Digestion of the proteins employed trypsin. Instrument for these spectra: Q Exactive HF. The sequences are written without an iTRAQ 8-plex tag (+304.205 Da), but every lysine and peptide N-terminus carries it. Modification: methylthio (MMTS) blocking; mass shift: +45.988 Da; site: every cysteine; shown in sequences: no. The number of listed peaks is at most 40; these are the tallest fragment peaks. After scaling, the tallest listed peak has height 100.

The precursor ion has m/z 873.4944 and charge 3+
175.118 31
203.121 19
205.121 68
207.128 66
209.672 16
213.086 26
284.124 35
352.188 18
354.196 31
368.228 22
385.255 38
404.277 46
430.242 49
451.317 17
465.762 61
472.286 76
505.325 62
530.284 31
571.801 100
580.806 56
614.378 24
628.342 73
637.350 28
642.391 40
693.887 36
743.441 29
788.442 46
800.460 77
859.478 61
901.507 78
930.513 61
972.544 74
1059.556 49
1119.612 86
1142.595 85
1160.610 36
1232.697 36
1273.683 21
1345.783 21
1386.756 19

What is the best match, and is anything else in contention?
VTPADAAETLLLFATGTGISPIR
Match probability: 99%

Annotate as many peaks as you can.
* 175.118 = y1
* 385.255 = y3
* 472.286 = y4
* 642.391 = y6
* 743.441 = y7
* 800.460 = y8
* 901.507 = y9
* 972.544 = y10
* 1119.612 = y11
* 1232.697 = y12
* 1345.783 = y13
* 404.277 = b1
* 505.325 = b2
* 788.442 = b5
* 859.478 = b6
* 930.513 = b7
* 1059.556 = b8
* 1160.610 = b9
* 1273.683 = b10
* 1386.756 = b11
* 368.228 = y3-NH3
* 1142.595 = b9-H2O
* 284.124 = internal-PAD

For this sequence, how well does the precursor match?
Calculated m/z: 873.4951; error: -0.8 ppm.

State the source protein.
FAD-binding FR-type domain-containing protein (A0A3B6ARN8), residues 159 to 181; it is shared, with other genes numbering 2.

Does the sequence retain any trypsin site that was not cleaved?
No, none.

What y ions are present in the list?
y1, y3, y4, y6, y7, y8, y9, y10, y11, y12 and y13.